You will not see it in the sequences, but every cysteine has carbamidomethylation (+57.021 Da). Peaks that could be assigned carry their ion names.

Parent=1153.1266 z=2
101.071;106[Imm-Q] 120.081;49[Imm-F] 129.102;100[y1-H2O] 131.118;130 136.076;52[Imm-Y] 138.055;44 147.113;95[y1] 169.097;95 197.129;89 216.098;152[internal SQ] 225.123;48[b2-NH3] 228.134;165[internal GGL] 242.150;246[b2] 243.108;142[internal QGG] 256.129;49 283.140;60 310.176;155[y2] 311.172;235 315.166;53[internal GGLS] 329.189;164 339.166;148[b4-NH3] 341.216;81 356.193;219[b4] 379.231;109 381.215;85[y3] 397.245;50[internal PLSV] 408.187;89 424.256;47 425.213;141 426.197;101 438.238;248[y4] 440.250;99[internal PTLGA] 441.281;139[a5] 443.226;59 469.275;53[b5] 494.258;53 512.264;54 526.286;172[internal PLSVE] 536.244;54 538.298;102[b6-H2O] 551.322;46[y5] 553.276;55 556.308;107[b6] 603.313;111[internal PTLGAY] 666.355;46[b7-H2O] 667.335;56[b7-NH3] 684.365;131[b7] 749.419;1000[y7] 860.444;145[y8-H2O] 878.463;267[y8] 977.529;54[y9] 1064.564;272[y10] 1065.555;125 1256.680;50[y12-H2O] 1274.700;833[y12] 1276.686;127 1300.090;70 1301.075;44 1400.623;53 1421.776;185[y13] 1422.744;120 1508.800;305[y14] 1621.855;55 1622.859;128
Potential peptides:
* LQGGLSQLSFPLSVEPTLGAYK [99%]
Formula: C106H169N25O32
Mass error: +0.9 ppm
Share of listed intensity explained: 72%
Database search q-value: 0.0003
Neutral mass: 2304.239 Da
Residues the ladder does not order: L1-Q2, P11-L12, P16-T17

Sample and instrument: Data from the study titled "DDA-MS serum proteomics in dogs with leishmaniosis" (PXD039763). Sample source (organism): Canis lupus familiaris. Experimental condition: material: serum; extract: SCX elution 100 mM NH4HCO3. Digestion was done with trypsin. The peptides were measured on Q Exactive.